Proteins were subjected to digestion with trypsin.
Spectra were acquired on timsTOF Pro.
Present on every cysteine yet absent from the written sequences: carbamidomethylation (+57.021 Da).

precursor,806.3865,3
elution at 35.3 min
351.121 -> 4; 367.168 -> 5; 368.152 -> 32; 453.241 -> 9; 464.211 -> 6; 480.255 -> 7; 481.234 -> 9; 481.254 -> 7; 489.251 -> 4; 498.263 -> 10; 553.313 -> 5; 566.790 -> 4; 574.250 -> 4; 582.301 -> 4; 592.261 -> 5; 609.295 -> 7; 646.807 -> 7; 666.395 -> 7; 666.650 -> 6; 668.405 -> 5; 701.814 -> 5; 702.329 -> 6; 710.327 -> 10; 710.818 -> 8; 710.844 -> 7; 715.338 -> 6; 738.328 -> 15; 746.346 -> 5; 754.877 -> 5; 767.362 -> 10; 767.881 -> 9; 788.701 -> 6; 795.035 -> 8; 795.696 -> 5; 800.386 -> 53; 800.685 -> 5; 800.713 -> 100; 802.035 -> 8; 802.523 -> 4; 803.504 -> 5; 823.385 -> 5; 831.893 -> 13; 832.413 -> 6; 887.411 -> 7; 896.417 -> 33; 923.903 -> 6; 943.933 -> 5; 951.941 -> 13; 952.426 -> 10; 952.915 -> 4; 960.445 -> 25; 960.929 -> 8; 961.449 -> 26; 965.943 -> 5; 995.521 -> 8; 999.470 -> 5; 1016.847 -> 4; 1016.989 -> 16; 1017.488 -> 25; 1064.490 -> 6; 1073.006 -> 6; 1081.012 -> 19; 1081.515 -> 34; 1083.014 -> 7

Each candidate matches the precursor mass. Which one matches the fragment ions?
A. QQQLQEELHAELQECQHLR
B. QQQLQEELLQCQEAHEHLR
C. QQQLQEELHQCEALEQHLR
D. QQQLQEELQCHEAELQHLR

D fits best. Matches (b and y ions) = 8 for A, 7 for B, 9 for C and 12 for D.

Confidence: 0.99
What each peak is:
y4: 553.31
y5: 666.40
y8: 995.52
y9++: 566.79
y10++: 646.81
y11++: 710.84
y12++: 767.36
y13++: 831.89
y14++: 896.42
y15++: 960.45
y16++: 1016.99
y17++: 1081.01
b4: 498.26
y8-H2O++: 489.25
y11-NH3++: 702.33
y13-NH3++: 823.39
y14-H2O++: 887.41
y15-NH3++: 951.94
b3-H2O: 367.17
b3-NH3: 368.15
b4-H2O: 480.26
b4-NH3: 481.23
b5-NH3: 609.30
b6-NH3: 738.33
b15-H2O++: 923.90
prec-H2O+++: 800.39
prec-NH3+++: 800.71
y16++ isotope: 1017.49
y17++ isotope: 1081.52